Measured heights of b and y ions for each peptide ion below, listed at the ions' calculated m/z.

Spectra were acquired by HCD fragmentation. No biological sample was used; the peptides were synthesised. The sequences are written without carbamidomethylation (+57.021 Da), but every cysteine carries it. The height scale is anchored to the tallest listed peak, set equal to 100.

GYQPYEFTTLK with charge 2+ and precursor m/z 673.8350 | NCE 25
Mz 147.113 Int 1 (y1)
Mz 221.092 Int 17 (b2)
Mz 349.151 Int 15 (b3)
Mz 361.245 Int 2 (y3)
Mz 451.237 Int 2 (y7(2+))
Mz 462.292 Int 4 (y4)
Mz 499.763 Int 10 (y8(2+))
Mz 563.793 Int 3 (y9(2+))
Mz 609.361 Int 6 (y5)
Mz 738.403 Int 4 (y6)
Mz 901.467 Int 4 (y7)
Mz 998.519 Int 100 (y8)
Mz 1126.578 Int 3 (y9)

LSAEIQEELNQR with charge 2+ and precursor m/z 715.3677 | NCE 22
Mz 175.119 Int 8 (y1)
Mz 201.123 Int 10 (b2)
Mz 272.160 Int 5 (b3)
Mz 303.178 Int 13 (y2)
Mz 401.203 Int 47 (b4)
Mz 417.220 Int 33 (y3)
Mz 458.728 Int 3 (y7(2+))
Mz 514.287 Int 30 (b5)
Mz 515.270 Int 10 (y8(2+))
Mz 530.305 Int 24 (y4)
Mz 579.791 Int 2 (y9(2+))
Mz 615.310 Int 30 (y10(2+))
Mz 642.346 Int 16 (b6)
Mz 658.826 Int 10 (y11(2+))
Mz 659.347 Int 31 (y5)
Mz 771.388 Int 13 (b7)
Mz 788.390 Int 55 (y6)
Mz 900.431 Int 11 (b8)
Mz 916.448 Int 100 (y7)
Mz 1013.515 Int 10 (b9)
Mz 1029.532 Int 49 (y8)
Mz 1127.558 Int 5 (b10)
Mz 1158.575 Int 18 (y9)
Mz 1229.612 Int 12 (y10)
Mz 1255.616 Int 2 (b11)
Mz 1316.644 Int 5 (y11)

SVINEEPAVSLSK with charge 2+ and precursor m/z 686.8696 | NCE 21
Mz 147.113 Int 2 (y1)
Mz 187.108 Int 36 (b2)
Mz 234.145 Int 8 (y2)
Mz 300.192 Int 25 (b3)
Mz 347.229 Int 4 (y3)
Mz 414.235 Int 9 (b4)
Mz 434.261 Int 29 (y4)
Mz 533.329 Int 3 (y5)
Mz 537.277 Int 10 (y10(2+))
Mz 543.277 Int 14 (b5)
Mz 593.819 Int 100 (y11(2+))
Mz 604.366 Int 2 (y6)
Mz 643.354 Int 2 (y12(2+))
Mz 672.320 Int 14 (b6)
Mz 701.419 Int 63 (y7)
Mz 830.462 Int 32 (y8)
Mz 840.410 Int 2 (b8)
Mz 939.478 Int 7 (b9)
Mz 959.504 Int 24 (y9)
Mz 1073.547 Int 49 (y10)
Mz 1186.631 Int 15 (y11)

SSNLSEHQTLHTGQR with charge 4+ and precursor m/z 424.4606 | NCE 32
Mz 175.071 Int 35 (b2)
Mz 175.119 Int 16 (y1)
Mz 231.127 Int 2 (y4(2+))
Mz 289.114 Int 2 (b3)
Mz 299.656 Int 32 (y5(2+))
Mz 303.178 Int 2 (y2)
Mz 356.198 Int 2 (y6(2+))
Mz 359.856 Int 13 (y9(3+))
Mz 360.199 Int 46 (y3)
Mz 402.871 Int 1 (y10(3+))
Mz 406.722 Int 6 (y7(2+))
Mz 431.881 Int 34 (y11(3+))
Mz 461.247 Int 100 (y4)
Mz 469.576 Int 16 (y12(3+))
Mz 470.752 Int 16 (y8(2+))
Mz 507.590 Int 2 (y13(3+))
Mz 536.601 Int 2 (y14(3+))
Mz 539.281 Int 76 (y9(2+))
Mz 598.306 Int 67 (y5)
Mz 603.802 Int 15 (y10(2+))
Mz 647.318 Int 77 (y11(2+))
Mz 668.318 Int 2 (b12(2+))
Mz 703.860 Int 17 (y12(2+))
Mz 711.390 Int 25 (y6)
Mz 812.437 Int 51 (y7)
Mz 940.496 Int 38 (y8)
Mz 1077.555 Int 3 (y9)